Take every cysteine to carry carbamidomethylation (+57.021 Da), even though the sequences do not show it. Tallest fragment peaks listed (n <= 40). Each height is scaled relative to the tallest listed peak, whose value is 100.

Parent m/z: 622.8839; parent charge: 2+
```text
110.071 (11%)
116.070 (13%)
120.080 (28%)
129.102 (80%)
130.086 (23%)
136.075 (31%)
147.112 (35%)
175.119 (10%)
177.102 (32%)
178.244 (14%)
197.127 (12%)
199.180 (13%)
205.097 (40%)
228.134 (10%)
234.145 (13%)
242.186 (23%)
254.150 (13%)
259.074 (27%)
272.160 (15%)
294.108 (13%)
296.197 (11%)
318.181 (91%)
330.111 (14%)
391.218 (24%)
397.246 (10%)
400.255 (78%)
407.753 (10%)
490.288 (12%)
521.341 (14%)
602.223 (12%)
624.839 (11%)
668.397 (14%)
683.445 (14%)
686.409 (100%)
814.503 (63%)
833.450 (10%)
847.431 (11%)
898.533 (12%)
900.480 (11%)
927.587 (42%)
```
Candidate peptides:
  GFIIKPVVTE(me)K: 0.90
PTMs: methylation on E10
Formula: C60H101N13O15
Precursor mass error: -0.6 ppm
Matched intensity: 65%
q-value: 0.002
Protein: Large ribosomal subunit protein uL23 (rplW, A0A2A6ED28)
Location: 2-12
Species: Prevotella intermedia
Neutral mass: 1243.753 Da
Peak annotations: 147.112 [y1 +K], 391.218 [y3 +TE(me)], 490.288 [y4 +V], 686.409 [y6 +PV], 814.503 [y7 +K], 407.753 [y7(2+)], 927.587 [y8 +I], 205.097 [b2 +GF], 318.181 [b3 +I], 129.102 [y1-H2O], 130.086 [y1-NH3], 272.160 [y2-H2O], 668.397 [y6-H2O], 177.102 [a2], 197.127 [PV internal], 242.186 [IK internal], 296.197 [PVV internal], 397.246 [PVVT internal], 120.080 [Imm-F]

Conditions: organism=Prevotella intermedia ATCC 25611 = DSM 20706. The sample: strain: ATCC 25611. The sample was digested using trypsin. These spectra were measured on Orbitrap Fusion Lumos.